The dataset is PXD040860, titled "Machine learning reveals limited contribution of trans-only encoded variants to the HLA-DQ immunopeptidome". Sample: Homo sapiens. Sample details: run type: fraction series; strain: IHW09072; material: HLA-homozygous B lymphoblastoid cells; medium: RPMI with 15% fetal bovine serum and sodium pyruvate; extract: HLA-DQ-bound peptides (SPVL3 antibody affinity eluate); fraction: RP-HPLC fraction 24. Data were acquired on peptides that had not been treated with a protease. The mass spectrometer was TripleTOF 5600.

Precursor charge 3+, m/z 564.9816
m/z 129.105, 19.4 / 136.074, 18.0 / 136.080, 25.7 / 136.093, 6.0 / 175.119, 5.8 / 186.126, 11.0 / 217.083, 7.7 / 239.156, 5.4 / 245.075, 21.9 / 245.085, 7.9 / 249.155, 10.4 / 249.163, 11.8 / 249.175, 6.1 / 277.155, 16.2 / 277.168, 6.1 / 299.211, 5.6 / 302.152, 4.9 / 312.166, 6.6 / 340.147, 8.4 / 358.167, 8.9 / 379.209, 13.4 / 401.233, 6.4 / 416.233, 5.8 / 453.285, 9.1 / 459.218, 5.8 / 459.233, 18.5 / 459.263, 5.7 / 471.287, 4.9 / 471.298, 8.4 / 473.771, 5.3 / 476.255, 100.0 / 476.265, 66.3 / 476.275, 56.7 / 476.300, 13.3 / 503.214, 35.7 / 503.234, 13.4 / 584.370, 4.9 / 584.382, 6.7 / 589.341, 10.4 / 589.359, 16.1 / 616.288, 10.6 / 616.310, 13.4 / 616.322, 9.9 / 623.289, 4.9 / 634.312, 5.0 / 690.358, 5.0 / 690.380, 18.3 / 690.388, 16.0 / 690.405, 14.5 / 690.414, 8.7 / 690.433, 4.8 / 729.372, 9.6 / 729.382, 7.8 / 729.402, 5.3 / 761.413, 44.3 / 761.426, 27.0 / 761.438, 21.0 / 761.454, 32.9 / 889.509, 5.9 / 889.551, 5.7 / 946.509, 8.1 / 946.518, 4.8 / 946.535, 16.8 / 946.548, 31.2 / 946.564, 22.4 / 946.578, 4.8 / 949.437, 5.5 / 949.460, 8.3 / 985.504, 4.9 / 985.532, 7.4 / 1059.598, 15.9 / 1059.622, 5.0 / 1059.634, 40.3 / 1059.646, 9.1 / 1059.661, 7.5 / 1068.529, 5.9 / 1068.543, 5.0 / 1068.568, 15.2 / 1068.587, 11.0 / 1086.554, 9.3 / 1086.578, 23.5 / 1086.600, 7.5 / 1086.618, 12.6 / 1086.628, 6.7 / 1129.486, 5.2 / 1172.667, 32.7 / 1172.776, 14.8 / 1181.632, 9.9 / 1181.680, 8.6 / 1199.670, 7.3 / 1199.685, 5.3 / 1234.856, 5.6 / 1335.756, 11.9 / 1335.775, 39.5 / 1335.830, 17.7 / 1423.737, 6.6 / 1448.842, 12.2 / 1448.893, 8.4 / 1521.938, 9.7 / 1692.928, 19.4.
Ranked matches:
- EDIYLLGKATLPGFR [secure]
Modified residues: none
Calculated mass: 1691.9247 Da
Precursor mass error: -1.0 ppm
Explained intensity: 35%
Backbone bonds with an ion: 11 of 14
From protein: Beta-galactoside alpha-2,6-sialyltransferase 1 (ST6GAL1, P15907)
Protein's organism: Homo sapiens
Neutral mass: 1691.923 Da
Order not shown by the fragments: E1-D2, Y4-L5, G13-F14
Peak labels: 175.119 y1, 379.209 y3, 476.265 y4, 589.341 y5, 690.388 y6, 761.426 y7, 889.509 y8, 946.548 y9, 473.771 y9^2, 1059.634 y10, 1335.775 y12, 1448.842 y13, 245.075 b2, 358.167 b3, 634.312 b5, 459.233 y4-17, 340.147 b3-18, 503.214 b4-18, 616.288 b5-18, 729.382 b6-18, 985.532 b9-18, 1086.578 b10-18, 1199.670 b11-18, 217.083 a2, 1692.928 prec, 299.211 int. LGK, 302.152 int. PGF, 136.074 immonium Y